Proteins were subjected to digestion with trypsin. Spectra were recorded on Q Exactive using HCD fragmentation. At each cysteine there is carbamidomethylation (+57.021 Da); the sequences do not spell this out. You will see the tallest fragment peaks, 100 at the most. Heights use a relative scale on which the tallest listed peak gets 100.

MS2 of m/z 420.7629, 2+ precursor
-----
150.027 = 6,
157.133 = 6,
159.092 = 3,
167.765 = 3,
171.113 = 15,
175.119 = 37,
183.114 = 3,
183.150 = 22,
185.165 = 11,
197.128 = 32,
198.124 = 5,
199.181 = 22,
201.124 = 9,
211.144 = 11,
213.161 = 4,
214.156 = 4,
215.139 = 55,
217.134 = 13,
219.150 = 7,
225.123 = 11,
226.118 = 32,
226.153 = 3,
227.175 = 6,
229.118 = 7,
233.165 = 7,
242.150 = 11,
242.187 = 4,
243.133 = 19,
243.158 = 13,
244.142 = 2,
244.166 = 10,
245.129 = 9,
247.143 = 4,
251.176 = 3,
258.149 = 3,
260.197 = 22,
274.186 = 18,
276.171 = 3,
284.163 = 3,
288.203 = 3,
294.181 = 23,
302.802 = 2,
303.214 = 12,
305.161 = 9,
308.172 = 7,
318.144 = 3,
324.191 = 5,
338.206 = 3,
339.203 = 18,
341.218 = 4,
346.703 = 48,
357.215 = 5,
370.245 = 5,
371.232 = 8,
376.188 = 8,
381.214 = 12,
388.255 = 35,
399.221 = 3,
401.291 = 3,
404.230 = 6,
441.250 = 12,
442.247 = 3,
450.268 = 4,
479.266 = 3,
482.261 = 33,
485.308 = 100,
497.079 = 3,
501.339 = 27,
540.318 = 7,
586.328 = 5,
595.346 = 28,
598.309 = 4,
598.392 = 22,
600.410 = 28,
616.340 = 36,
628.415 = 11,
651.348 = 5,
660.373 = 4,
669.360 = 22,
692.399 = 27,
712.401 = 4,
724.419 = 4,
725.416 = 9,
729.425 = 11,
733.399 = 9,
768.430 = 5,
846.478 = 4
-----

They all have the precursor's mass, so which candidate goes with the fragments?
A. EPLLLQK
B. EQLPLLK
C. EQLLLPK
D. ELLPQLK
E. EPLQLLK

The answer is ELLPQLK, option D.

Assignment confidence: highly likely, 95%
Labelled peaks:
ion	m/z
y2	260.20
y3	388.26
y4	485.31
y4++	243.16
y5	598.39
b2	243.13
y2-H2O	242.19
y3-H2O	370.25
y3-NH3	371.23
b2-H2O	225.12
b3-H2O	338.21
a2	215.14
int(LPQ)	339.20